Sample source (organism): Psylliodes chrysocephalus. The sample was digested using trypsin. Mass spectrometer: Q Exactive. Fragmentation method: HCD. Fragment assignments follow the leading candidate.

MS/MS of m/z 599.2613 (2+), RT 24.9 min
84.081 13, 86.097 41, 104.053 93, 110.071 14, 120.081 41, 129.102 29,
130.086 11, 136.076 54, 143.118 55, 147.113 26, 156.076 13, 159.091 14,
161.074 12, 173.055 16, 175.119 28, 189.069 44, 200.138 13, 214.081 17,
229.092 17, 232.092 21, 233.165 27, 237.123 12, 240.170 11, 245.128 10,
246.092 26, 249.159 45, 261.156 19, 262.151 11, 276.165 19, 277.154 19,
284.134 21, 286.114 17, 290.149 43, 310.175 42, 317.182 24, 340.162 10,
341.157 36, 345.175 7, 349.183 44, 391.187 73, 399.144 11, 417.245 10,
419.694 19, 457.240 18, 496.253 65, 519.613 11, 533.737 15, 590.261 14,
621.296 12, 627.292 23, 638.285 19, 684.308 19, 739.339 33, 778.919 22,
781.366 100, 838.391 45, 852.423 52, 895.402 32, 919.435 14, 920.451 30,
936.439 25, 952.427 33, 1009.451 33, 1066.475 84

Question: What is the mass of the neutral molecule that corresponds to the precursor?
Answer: Subtract 1.00728 from the m/z and multiply the result by 2: 1196.508 Da.

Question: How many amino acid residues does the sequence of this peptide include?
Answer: 13 amino acid residues.

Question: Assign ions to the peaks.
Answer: y1 +R (175.119), y2 +S (262.151), y3 +S (349.183), y4 +F (496.253), y5 +M (627.292), y6 +G (684.308), y7 +P (781.366), y7²⁺ (391.187), y8 +G (838.391), y8²⁺ (419.694), y9 +G (895.402), y10 +G (952.427), y11 +G (1009.451), y12 +G (1066.475), y12²⁺ (533.737), b2 +MG (189.069), b3 +G (246.092), y2-NH3 (245.128), b6-H2O (399.144), a2 (161.074), precursor-H2O²⁺ (590.261), int GGGG (229.092), immonium M (104.053), immonium F (120.081)

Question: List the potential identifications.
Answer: {"MGGGGGPGMFSSR": 0.99}

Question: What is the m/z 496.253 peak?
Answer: The signal at m/z 496.253 is annotated y4: the last 4 residues (FSSR), charge 1+.